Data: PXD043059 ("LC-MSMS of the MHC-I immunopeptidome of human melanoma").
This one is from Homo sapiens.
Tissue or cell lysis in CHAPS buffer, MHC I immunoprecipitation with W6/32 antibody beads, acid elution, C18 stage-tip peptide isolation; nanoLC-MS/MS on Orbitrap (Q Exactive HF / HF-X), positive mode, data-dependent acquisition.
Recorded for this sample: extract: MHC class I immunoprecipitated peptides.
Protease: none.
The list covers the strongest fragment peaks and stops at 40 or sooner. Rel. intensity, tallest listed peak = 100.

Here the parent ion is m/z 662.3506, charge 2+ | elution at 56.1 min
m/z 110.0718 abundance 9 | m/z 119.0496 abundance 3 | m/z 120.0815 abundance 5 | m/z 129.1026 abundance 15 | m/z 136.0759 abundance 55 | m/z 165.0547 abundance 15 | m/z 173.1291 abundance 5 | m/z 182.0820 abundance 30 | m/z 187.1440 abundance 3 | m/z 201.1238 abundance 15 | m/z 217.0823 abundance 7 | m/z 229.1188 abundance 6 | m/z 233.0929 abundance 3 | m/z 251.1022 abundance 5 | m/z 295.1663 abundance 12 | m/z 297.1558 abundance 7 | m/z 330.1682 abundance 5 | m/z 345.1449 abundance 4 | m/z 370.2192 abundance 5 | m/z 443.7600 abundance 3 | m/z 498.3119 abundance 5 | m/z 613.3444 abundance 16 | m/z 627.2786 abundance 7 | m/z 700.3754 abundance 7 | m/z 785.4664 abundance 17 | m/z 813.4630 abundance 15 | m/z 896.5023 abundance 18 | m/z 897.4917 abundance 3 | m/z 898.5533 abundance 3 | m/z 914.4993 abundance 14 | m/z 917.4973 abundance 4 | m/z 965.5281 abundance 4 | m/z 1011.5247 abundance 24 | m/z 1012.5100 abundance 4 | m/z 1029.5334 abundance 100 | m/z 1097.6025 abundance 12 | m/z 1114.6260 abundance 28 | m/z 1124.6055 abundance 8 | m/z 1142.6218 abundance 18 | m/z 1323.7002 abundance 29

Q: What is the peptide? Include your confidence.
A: RVNKDSLTDLY
Conf.: very strong

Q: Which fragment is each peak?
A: b9 1029.5334, imm. Y 136.0759, y1 182.0820, p 1323.7002, a10 1114.6260, b9-H2O 1011.5247, b10 1142.6218, b8-H2O 896.5023, a7 785.4664, b5 613.3444, b7 813.4630, internal SL 201.1238, b8 914.4993, y2 295.1663, b10-H2O 1124.6055, b6 700.3754, internal TD 217.0823, internal DL 229.1188, internal SL-CO 173.1291, b4 498.3119, b3 370.2192, internal LTD 330.1682, b9-NH3 1012.5100, b8-NH3 897.4917